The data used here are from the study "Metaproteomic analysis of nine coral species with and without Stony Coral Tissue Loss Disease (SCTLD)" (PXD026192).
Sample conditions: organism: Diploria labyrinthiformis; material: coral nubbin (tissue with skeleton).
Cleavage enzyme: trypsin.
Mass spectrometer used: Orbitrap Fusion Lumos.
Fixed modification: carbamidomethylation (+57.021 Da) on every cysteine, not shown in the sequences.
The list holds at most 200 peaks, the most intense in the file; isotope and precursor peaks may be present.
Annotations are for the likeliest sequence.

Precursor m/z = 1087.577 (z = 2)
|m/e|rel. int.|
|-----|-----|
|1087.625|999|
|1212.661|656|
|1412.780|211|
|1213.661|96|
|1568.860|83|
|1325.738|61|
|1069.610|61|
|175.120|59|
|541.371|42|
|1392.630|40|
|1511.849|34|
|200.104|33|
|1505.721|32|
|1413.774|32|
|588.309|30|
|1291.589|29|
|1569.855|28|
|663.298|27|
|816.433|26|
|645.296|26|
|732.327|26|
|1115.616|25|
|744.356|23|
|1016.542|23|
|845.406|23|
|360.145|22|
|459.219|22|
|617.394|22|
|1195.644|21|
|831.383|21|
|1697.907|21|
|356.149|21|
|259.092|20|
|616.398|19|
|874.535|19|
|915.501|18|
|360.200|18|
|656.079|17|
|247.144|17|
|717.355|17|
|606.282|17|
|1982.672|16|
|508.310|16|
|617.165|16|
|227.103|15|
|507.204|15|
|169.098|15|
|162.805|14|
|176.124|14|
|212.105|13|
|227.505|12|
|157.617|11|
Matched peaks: 175.120 = y1, 176.124 = y1 iso1, 247.144 = b2, 259.092 = int EE, 360.200 = y3, 459.219 = b4-H2O, 588.309 = y5, 606.282 = b5, 645.296 = b6-H2O, 663.298 = b6, 717.355 = y6, 744.356 = b7-H2O, 816.433 = y7, 831.383 = b8-H2O, 915.501 = y8, 1016.542 = y9, 1115.616 = y10, 1195.644 = y11-NH3, 1212.661 = y11, 1213.661 = y11 iso1, 1325.738 = y12, 1412.780 = y13, 1413.774 = y13 iso1, 1511.849 = y14, 1568.860 = y15, 1569.855 = y15 iso1, 1697.907 = y16
Match: VFTEEGVSIPVTVVEVEANR
Reliability: 0.99
Modifications: none; Theoretical neutral mass: 2173.1267 Da; Intensity explained: 52%; Observed mass: 2173.139 Da; Order not fixed by the main ion series: V1-F2, T3-E4, V16-E17, A18-N19